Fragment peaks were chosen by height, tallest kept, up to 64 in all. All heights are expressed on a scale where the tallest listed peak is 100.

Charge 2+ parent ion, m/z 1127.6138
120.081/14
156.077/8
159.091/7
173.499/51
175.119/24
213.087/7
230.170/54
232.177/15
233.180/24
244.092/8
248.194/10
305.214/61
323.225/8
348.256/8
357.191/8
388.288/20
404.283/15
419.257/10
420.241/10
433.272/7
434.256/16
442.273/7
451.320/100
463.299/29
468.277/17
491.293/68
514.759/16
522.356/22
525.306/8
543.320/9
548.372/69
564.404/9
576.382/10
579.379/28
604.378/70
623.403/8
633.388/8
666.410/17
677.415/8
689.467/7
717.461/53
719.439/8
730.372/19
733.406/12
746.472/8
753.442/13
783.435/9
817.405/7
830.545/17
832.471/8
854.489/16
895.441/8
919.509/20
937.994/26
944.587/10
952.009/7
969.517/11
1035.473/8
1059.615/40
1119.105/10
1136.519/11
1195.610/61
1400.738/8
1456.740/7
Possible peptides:
  (tmtpro)-WLLLNDPEDTSSGAK(tmtpro), almost certain
Mods: a TMTpro tag on the N-terminus and a TMTpro tag on K15
Mass error: -0.3 ppm
Share of listed intensity explained: 51%
Bond coverage: 13 of 14
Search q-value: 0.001
Order not shown by the fragments: P7-E8
Annotation: [(451.320, "y1"), (522.356, "y2"), (579.379, "y3"), (666.410, "y4"), (753.442, "y5"), (854.489, "y6"), (969.517, "y7"), (1195.610, "y9"), (491.293, "b1"), (604.378, "b2"), (717.461, "b3"), (830.545, "b4"), (944.587, "b5"), (1059.615, "b6"), (1400.738, "b9"), (463.299, "a1"), (576.382, "a2"), (689.467, "a3"), (1119.105, "precursor-NH3(2+)"), (213.087, "internal DP"), (159.091, "W immonium"), (305.214, "cleaved tag")]

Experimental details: Taxon: Rattus norvegicus. Sample details: material: whole brain. Proteins were cut into peptides with trypsin. Measured on Orbitrap Fusion (HCD).